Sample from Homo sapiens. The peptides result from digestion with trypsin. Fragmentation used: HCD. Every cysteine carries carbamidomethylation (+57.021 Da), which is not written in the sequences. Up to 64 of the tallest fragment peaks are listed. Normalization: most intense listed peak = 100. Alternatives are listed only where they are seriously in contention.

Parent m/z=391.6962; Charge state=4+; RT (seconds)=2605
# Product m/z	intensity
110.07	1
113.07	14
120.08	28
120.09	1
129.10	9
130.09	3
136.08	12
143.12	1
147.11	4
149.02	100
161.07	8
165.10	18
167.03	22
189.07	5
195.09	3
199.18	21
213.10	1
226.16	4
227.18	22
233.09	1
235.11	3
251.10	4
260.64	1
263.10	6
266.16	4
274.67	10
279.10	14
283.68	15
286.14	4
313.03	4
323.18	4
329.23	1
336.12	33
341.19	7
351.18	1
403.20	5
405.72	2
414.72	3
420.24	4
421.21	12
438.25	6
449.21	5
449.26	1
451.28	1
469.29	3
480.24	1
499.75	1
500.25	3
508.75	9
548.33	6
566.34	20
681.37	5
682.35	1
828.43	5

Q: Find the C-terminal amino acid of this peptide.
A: Lysine (K)

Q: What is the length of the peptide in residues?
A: 14 residues long.

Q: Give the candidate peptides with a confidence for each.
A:
1. YDGLVGMFDPKGHK, high

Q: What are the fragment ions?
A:
* 110.07 = imm H
* 120.08 = imm F
* 129.10 = y1-18
* 130.09 = y1-17
* 136.08 = imm Y
* 147.11 = y1
* 251.10 = a2
* 266.16 = y2-18
* 279.10 = b2
* 283.68 = y5^2+
* 286.14 = int(DGL)
* 323.18 = y3-18
* 336.12 = b3
* 341.19 = y3
* 405.72 = y7-18^2+
* 414.72 = y7^2+
* 420.24 = int(PKGH)
* 421.21 = a4
* 449.21 = b4
* 451.28 = y4-18
* 469.29 = y4
* 480.24 = y8^2+
* 499.75 = y9-18^2+
* 508.75 = y9^2+
* 566.34 = y5
* 681.37 = y6
* 828.43 = y7

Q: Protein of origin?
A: Histidine--tRNA ligase, mitochondrial (HARS2, P49590), residues 364 to 377.

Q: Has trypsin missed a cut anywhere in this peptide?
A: 1 left uncut: after K11.

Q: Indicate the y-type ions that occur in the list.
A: y1, y3, y4, y5, y6, y7, y8 and y9.

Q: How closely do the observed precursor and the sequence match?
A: Calculated m/z 391.6961 implies an error of +0.3 ppm.